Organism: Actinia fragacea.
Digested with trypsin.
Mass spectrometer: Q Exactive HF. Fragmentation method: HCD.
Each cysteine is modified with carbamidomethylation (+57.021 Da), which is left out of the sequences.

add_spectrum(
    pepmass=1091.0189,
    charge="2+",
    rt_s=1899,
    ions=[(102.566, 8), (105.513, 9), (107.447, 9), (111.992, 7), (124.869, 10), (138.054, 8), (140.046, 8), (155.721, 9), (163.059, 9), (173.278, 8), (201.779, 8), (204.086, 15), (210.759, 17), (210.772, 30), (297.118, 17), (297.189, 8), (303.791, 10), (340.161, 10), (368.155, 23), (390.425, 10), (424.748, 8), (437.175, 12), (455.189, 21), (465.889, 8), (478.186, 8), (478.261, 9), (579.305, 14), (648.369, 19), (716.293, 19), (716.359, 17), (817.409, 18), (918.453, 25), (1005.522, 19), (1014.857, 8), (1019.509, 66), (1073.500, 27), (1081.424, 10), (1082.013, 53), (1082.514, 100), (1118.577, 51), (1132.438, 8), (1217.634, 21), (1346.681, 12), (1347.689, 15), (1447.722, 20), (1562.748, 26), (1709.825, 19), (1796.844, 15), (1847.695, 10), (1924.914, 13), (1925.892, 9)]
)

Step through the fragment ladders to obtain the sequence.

With a charge of 2+, the precursor at m/z 1091.0189 amounts to 2180.023 Da as a neutral molecule.

y ions: C-terminus first, starting mass water plus a proton (19.018):
y(n) 478.261: +459.243 = an unresolved gap
y(n) 579.305: +101.044 = T
y(n) 716.359: +137.054 = H
y(n) 817.409: +101.050 = T
y(n) 918.453: +101.044 = T
y(n) 1019.509: +101.056 = T
y(n) 1118.577: +99.068 = V
y(n) 1217.634: +99.057 = V
y(n) 1346.681: +129.047 = E
y(n) 1447.722: +101.041 = T
y(n) 1562.748: +115.026 = D
y(n) 1709.825: +147.077 = F
y(n) 1796.844: +87.019 = S
y(n) 1924.914: +128.070 = a gap consistent with Q, or A + G
What is left from the last y ion to MH+: 256.12 = perhaps Q + Q

Reading, N- to C-terminus: [256.12][128.070]SFDTEVVTTTHT[459.243] (unresolved stretches are given as masses).

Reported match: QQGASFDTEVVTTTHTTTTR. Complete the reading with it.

QQ accounts for the 256.12 gap (calc. 256.117).
GA accounts for the 128.070 gap (calc. 128.059).
TTTR accounts for the 459.243 gap (calc. 459.244).
Whole peptide: calculated 2180.035 Da, measured 2180.023.

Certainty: confident, 99%
Fragment ions: 297.12 b3-NH3; 340.16 internal TTH; 368.16 b4-NH3; 455.19 b5-NH3; 478.26 y4; 579.31 y5; 716.29 b7-H2O; 716.36 y6; 817.41 y7; 918.45 y8; 1019.51 y9; 1082.01 precursor-H2O++; 1082.51 precursor-NH3++; 1118.58 y10; 1217.63 y11; 1346.68 y12; 1347.69 y12 isotope; 1447.72 y13; 1562.75 y14; 1709.83 y15; 1796.84 y16; 1924.91 y18